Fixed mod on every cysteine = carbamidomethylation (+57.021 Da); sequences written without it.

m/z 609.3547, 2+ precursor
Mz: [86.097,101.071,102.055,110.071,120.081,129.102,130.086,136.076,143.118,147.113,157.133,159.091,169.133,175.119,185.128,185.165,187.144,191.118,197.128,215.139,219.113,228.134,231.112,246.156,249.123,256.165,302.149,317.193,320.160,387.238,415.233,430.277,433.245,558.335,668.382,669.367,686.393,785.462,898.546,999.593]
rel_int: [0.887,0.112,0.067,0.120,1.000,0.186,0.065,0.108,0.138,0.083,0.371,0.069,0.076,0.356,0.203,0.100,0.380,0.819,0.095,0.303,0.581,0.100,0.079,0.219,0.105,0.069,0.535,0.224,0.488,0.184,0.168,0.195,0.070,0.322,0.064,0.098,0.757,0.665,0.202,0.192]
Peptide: AFTLVQQLAAR, probability 99%
Modified residues: none | Molecular formula: C55H92N16O15 | Explained intensity: 88% | Backbone bonds with an ion: 9 of 10 | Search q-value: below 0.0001 | Protein's organism: Aliivibrio salmonicida
Peak annotations: 86.097 -> immonium L/I, 101.071 -> immonium Q, 120.081 -> immonium F, 157.133 -> internal LA-CO, 175.119 -> y1, 185.128 -> internal LA, 187.144 -> internal TL-CO, 191.118 -> a2, 197.128 -> internal TL-H2O, 215.139 -> internal TL, 219.113 -> b2, 228.134 -> internal VQ, 231.112 -> internal FT-H2O, 246.156 -> y2, 249.123 -> internal FT, 256.165 -> internal LAA, 302.149 -> b3-H2O, 317.193 -> y3, 320.160 -> b3, 415.233 -> b4-H2O, 430.277 -> y4, 433.245 -> b4, 558.335 -> y5, 669.367 -> y6-NH3, 686.393 -> y6, 785.462 -> y7, 898.546 -> y8, 999.593 -> y9

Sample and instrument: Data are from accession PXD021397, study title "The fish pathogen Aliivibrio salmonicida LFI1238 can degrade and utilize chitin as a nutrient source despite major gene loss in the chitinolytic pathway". Organism(s): Aliivibrio salmonicida LFI1238. Recorded for this sample: strain: LFI1238; medium: minimal medium with 1% beta-chitin as sole carbon source; time: mid-exponential phase. The enzyme used for digestion was trypsin. Instrument: Q Exactive (fragmentation by HCD).